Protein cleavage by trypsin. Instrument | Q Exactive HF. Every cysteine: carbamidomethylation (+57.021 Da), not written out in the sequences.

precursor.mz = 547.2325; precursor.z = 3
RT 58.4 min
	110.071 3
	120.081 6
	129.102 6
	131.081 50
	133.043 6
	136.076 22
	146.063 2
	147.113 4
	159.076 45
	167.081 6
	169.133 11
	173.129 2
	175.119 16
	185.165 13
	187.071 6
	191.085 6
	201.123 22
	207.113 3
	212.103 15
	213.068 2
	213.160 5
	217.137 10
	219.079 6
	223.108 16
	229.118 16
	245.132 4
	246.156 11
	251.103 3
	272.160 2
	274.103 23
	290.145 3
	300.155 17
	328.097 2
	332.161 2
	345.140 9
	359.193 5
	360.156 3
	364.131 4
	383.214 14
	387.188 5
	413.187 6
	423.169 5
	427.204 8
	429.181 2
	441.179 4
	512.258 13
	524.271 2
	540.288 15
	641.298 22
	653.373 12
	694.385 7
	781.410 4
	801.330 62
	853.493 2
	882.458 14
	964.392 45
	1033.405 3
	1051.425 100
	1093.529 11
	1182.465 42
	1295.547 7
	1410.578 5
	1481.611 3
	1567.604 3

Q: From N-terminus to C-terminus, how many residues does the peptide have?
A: Peptide length = 14 residues.

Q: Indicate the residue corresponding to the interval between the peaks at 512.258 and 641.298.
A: The residue mass of glutamate (E) is 129.043, which matches the gap of 129.040.

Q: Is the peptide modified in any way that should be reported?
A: Modifications to report: none.

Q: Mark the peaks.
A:
y1 +R 175.119
y2 +A 246.156
y3 +H 383.214
y4 +E 512.258
y5 +E 641.298
y6 +C 801.330
y7 +Y 964.392
y8 +S 1051.425
y9 +M 1182.465
y10 +L 1295.547
y11 +D 1410.578
y12 +A 1481.611
b2 +AS 159.076
b4 +AD 345.140
y8-H2O 1033.405
b3-H2O 212.103
a2 131.081
internal-AD 187.071
internal-MS-CO 191.085
internal-DL-CO 201.123
internal-LM-CO 217.137
internal-MS 219.079
internal-SY-CO 223.108
internal-DL 229.118
internal-LM 245.132
internal-SY 251.103
internal-SAD 274.103
internal-ADL 300.155
internal-LMS 332.161
internal-DLM 360.156
internal-SADL 387.188
imm(H) 110.071
imm(C(cam)) 133.043
imm(Y) 136.076

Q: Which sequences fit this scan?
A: ASADLMSYCEEHAR, probability 0.99